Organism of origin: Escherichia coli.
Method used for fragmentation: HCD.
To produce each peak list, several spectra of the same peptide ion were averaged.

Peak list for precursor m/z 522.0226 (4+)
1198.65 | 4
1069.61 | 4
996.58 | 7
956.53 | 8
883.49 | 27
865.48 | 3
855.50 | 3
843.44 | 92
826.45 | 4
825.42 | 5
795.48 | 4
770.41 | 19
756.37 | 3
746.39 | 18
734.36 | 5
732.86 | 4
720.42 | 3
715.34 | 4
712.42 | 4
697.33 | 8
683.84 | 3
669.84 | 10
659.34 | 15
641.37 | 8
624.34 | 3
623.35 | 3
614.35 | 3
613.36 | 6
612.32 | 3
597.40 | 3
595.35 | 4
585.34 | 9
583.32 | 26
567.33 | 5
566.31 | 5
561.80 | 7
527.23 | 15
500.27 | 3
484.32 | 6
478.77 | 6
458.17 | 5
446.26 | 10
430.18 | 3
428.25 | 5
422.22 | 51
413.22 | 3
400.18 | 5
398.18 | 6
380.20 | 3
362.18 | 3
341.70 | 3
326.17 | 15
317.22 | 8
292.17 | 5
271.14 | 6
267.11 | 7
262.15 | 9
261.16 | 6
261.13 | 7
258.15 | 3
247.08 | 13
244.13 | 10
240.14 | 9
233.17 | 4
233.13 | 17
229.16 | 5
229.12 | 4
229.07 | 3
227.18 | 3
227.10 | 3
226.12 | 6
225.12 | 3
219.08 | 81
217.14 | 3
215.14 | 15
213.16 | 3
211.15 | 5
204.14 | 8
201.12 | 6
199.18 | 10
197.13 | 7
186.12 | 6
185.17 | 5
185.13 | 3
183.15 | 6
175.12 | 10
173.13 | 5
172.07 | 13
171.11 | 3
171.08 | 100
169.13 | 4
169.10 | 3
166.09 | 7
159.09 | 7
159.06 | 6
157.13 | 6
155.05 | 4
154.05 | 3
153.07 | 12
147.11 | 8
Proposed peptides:
1. DMGNVEKIELLPYHELGK (prob. 99%)
Monoisotopic mass: 2084.0612 Da | Explained intensity: 44% | Bonds covered: 12 of 17 | Protein: Pyruvate formate-lyase 1-activating enzyme (pflA, P0A9N4) | Species: Escherichia coli | Residues whose order the peaks leave open: D1-M2, G3-E6, K7-I8
What each peak is:
843.44,y7
219.08,a2
422.22,y7^2+
583.32,y5
746.39,y6
527.23,int PYHE
247.08,b2
446.26,y4
204.14,y2
697.33,int PYHELG
956.53,y8
317.22,y3
147.11,y1
186.12,y2-H2O
484.32,int KIEL
398.18,int PYH
478.77,y8^2+
271.14,int GNV
292.17,y5^2+
428.25,y4-H2O
400.18,int GNVE
1198.65,y10
1069.61,y9
380.20,int HEL
500.27,int EKIE
430.18,int YHE
413.22,y7-H2O^2+
229.07,b2-H2O
362.18,int HEL-H2O
720.42,y12^2+